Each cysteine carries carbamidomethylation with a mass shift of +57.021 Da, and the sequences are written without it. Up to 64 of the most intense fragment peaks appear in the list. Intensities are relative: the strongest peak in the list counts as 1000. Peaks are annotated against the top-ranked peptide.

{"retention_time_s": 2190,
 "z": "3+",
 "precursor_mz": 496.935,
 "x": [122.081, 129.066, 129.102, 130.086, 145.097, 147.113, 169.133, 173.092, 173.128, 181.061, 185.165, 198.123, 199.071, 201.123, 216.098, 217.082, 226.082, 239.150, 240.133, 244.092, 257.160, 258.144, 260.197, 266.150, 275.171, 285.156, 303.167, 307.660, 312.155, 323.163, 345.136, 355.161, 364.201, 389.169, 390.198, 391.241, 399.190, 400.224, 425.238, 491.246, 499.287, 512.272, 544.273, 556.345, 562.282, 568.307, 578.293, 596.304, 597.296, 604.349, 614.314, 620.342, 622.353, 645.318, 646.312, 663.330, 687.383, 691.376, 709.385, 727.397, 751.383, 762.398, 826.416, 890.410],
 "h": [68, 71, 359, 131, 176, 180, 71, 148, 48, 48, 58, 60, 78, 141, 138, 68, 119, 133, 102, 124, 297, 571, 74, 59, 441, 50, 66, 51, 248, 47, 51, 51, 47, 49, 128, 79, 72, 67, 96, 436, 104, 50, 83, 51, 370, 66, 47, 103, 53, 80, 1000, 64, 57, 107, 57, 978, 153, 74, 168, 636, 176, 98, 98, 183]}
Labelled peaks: y1 +K (147.11); y2 +Q (275.17); y3 +D (390.20); y4 +T (491.25); y5 +A (562.28); y6 +T (663.33); y7 +V (762.40); b3 +KSS (303.17); b5 +PV (499.29); b6 +D (614.31); b6 2+ (307.66); b7 +L (727.40); b7 2+ (364.20); y1-H2O (129.10); y1-NH3 (130.09); y2-H2O (257.16); y2-NH3 (258.14); y5-H2O (544.27); y6-H2O (645.32); y6-H2O 2+ (323.16); b2-H2O (198.12); b3-H2O (285.16); b6-H2O (596.30); b7-H2O (709.39); int. TA-CO (145.10); int. TA (173.09); int. VT-CO (173.13); int. TD-H2O (199.07); int. VT (201.12); int. DQ-CO (216.10); int. TD (217.08); int. DQ (244.09); int. PVD (312.16); int. TATD (389.17); int. SPVD (399.19); int. PVDL (425.24)
Peptide call: KSSPVDLVTATDQK [very high]
Share of listed intensity explained: 78%
Organism: Homo sapiens
Observed mass: 1487.783 Da
Order not shown by the fragments: K1-S3, P4-V5

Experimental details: Source organism: Homo sapiens. Fragmentation was done with HCD.